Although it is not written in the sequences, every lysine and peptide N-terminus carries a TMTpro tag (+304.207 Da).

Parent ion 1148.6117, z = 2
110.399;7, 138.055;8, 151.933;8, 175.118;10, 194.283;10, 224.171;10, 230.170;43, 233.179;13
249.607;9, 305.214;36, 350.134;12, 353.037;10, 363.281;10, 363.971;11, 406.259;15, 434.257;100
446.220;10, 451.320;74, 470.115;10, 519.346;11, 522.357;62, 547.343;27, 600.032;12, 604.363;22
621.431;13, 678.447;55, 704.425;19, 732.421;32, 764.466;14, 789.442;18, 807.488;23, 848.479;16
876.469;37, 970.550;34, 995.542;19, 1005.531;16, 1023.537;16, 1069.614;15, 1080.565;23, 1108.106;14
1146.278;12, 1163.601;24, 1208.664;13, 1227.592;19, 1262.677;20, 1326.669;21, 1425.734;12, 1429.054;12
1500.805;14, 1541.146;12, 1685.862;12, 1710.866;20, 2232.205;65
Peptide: ELGQGSFGM(ox)VYEGVAK, 99%
Monoisotopic mass: 2295.2066 Da | Matched intensity: 71% | Backbone bonds with an ion: 15 of 15 | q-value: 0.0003 | Source protein: Insulin-like growth factor 1 receptor (Igf1r, Q60751) | Protein positions: 1005-1020 | Neutral mass: 2295.209 Da | Order not fixed by the main ion series: none
Explained peaks:
451.320  y1
522.357  y2
621.431  y3
678.447  y4
807.488  y5
970.550  y6
1069.614  y7
434.257  b1
547.343  b2
604.363  b3
732.421  b4
789.442  b5
876.469  b6
1023.537  b7
1080.565  b8
1227.592  b9
1326.669  b10
1500.805  y12-CH4SO
1005.531  b7-H2O
1163.601  b9-CH4SO
1262.677  b10-CH4SO
1425.734  b11-CH4SO
1710.866  b14-CH4SO
406.259  a1
519.346  a2
704.425  a4
848.479  a6
995.542  a7
350.134  int YEG
305.214  whole tag

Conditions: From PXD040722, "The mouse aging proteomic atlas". The material is from Mus musculus. Enzyme used for proteolysis: trypsin. Tandem mass spectra were obtained on Orbitrap Fusion Lumos.